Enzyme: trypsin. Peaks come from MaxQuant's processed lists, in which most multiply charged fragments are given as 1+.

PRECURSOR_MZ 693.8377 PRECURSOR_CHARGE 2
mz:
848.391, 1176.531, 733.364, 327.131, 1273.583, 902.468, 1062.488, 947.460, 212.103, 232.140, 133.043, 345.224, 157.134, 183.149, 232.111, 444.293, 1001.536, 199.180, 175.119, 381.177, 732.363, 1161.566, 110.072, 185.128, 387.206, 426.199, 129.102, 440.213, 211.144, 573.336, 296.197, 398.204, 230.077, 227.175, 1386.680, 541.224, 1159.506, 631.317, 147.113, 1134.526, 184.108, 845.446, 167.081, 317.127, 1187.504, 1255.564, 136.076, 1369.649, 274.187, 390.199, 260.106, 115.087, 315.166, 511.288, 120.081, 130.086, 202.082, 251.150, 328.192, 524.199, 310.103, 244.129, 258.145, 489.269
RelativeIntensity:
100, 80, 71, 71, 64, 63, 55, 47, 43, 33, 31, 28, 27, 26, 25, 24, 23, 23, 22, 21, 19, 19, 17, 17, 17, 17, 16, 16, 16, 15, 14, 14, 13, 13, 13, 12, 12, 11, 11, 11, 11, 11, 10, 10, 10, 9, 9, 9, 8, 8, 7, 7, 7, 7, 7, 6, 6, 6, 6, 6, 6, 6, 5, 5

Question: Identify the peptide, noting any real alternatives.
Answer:
#1 LPNDVDC(cam)EVLGR	very strong, 99%

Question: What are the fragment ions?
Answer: 133.043 = C(cam) immonium; 175.119 = y1; 183.149 = a2; 184.108 = internal-PN-CO; 202.082 = internal-ND-CO; 211.144 = b2; 212.103 = internal-PN; 230.077 = internal-ND; 232.140 = y2; 327.131 = internal-PND; 345.224 = y3; 426.199 = internal-PNDV; 440.213 = b4; 444.293 = y4; 541.224 = internal-PNDVD; 573.336 = y5; 733.364 = y6; 848.391 = y7; 947.460 = y8; 1062.488 = y9; 1159.506 = y10-NH3; 1176.531 = y10; 1255.564 = y11-H2O; 1273.583 = y11

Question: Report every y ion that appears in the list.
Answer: y1, y2, y3, y4, y5, y6, y7, y8, y9, y10 and y11.

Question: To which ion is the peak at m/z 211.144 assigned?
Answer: Ion: b2. m/z: 211.144. Corresponds to the first 2 residues (LP), charge 1+.

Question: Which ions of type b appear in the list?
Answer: b2 and b4.